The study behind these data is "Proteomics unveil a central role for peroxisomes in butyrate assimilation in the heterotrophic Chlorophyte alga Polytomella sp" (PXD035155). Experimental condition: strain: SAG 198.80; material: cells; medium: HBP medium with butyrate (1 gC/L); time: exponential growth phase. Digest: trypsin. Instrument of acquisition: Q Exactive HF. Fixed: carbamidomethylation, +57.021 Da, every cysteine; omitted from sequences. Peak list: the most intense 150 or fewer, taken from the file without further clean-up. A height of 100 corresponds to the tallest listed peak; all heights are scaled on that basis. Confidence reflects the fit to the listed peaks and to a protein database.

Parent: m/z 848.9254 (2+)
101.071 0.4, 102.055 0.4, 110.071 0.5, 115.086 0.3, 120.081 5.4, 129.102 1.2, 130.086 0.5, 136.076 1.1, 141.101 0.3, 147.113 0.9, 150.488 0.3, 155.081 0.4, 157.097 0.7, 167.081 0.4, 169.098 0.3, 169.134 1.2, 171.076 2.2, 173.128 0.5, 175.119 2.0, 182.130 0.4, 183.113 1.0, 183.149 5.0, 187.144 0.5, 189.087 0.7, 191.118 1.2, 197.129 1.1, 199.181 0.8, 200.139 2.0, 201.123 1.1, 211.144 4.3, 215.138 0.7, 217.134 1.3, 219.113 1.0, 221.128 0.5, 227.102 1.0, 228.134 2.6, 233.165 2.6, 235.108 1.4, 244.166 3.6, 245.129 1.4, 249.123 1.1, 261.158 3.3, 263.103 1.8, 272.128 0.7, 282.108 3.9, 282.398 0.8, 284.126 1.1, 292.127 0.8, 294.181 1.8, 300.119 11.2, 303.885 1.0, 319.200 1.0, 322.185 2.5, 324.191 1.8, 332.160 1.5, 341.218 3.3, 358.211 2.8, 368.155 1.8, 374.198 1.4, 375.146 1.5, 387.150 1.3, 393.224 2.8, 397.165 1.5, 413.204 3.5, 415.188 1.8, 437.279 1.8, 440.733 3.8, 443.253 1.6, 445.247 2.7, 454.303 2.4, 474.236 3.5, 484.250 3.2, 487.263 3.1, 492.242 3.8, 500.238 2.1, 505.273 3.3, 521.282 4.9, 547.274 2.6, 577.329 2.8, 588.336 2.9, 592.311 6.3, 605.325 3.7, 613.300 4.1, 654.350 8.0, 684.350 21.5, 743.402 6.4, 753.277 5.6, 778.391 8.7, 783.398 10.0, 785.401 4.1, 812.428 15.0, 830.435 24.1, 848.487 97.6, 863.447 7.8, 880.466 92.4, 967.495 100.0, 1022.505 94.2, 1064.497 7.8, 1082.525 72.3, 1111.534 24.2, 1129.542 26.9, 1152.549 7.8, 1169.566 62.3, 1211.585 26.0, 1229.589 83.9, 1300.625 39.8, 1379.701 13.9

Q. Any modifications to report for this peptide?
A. The answer is no.

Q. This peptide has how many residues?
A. Peptide length = 14 residues.

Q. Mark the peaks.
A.
- y1 +K, 147.113
- y3 +TA, 319.200
- y4 +W, 505.273
- y5 +S, 592.311
- y6 +W, 778.391
- y8 +PF, 1022.505
- y9 +F, 1169.566
- y11 +PI, 1379.701
- b2 +ST, 189.087
- b4 +EP, 415.188
- y1-H2O, 129.102
- y1-NH3, 130.086
- y2-H2O, 200.139
- y2-NH3, 201.123
- y4-H2O, 487.263
- y9-NH3, 1152.549
- b2-H2O, 171.076
- b3-H2O, 300.119
- b4-H2O, 397.165
- internal-PIF, 358.211
- imm. E, 102.055
- imm. F, 120.081

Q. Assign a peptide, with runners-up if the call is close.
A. STEPIFPFWSWTAK
Conf.: 99%

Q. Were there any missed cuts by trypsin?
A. None were missed.